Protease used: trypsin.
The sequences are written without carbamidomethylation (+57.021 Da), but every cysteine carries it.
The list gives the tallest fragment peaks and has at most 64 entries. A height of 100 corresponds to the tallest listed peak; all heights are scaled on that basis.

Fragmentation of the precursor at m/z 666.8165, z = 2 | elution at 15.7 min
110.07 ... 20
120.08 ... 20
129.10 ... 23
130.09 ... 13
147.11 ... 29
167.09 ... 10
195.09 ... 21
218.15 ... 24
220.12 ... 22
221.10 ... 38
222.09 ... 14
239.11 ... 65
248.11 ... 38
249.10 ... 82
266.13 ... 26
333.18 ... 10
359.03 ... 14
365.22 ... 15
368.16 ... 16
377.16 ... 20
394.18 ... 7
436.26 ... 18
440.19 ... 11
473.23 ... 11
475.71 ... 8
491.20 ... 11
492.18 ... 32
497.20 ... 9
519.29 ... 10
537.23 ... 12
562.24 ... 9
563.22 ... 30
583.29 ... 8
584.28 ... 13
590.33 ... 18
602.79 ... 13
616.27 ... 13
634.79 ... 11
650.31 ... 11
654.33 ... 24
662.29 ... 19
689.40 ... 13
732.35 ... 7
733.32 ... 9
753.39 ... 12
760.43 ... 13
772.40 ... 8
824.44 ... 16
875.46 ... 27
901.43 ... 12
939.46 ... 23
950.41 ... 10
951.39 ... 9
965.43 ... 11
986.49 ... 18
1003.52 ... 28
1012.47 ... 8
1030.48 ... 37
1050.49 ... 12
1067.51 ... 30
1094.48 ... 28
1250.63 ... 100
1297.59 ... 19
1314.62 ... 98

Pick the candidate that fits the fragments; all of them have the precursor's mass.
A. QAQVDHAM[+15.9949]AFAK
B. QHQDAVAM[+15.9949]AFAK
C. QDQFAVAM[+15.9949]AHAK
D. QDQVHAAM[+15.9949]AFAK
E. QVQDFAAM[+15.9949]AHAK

B, that is, QHQDAVAM[+15.9949]AFAK.

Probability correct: 90%
Fragment assignments: 110.07 is imm. H, 120.08 is imm. F, 129.10 is y1-H2O, 130.09 is y1-NH3, 147.11 is y1, 218.15 is y2, 248.11 is b2-H2O, 249.10 is b2-NH3, 266.13 is b2, 365.22 is y3, 377.16 is b3-NH3, 394.18 is b3, 436.26 is y4, 440.19 is b8-H2O^2, 475.71 is b9-H2O^2, 491.20 is b4-H2O, 492.18 is b4-NH3, 519.29 is y5-CH4SO, 562.24 is b5-H2O, 563.22 is b5-NH3, 583.29 is y5, 590.33 is y6-CH4SO, 602.79 is y11^2, 654.33 is y6, 662.29 is b6-NH3, 689.40 is y7-CH4SO, 732.35 is b7-H2O, 733.32 is b7-NH3, 753.39 is y7, 824.44 is y8, 875.46 is y9-CH4SO, 939.46 is y9, 950.41 is b9-H2O, 951.39 is b9-NH3, 1003.52 is y10-CH4SO, 1050.49 is y10-NH3, 1067.51 is y10